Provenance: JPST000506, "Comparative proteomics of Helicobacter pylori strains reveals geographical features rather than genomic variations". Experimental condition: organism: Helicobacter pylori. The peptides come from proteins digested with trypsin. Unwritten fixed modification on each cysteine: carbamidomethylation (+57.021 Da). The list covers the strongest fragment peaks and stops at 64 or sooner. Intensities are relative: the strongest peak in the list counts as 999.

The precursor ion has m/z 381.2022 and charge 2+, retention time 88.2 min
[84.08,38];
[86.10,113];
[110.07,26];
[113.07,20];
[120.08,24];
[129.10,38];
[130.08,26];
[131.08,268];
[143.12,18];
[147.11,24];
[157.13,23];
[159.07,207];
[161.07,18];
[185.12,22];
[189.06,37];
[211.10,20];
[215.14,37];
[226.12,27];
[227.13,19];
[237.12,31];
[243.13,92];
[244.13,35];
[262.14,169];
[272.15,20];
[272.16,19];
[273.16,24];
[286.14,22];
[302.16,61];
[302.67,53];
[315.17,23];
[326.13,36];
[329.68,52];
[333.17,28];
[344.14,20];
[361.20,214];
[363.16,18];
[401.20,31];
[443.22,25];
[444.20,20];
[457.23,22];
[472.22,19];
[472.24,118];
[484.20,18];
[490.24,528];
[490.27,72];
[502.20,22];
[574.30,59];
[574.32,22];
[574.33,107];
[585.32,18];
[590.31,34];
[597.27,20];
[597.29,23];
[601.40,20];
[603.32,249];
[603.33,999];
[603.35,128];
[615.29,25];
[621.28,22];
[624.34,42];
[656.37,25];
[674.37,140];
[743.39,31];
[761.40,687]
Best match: SALEVDK, uncertain / SAIEVDK, uncertain
What each peak is for the first candidate:
- 86.10: imm. L/I
- 129.10: y1-H2O
- 130.08: y1-NH3
- 131.08: a2
- 159.07: b2
- 215.14: int LE-CO
- 237.12: y4-NH3++
- 243.13: int LE
- 244.13: y2-H2O
- 262.14: y2
- 272.16: b3
- 326.13: int EVD-H2O
- 344.14: int EVD
- 361.20: y3
- 401.20: b4
- 457.23: int LEVD
- 472.24: y4-H2O
- 490.24: y4
- 585.32: y5-H2O
- 597.29: b6-H2O
- 603.33: y5
- 615.29: b6
- 656.37: y6-H2O
- 674.37: y6
- 761.40: precursor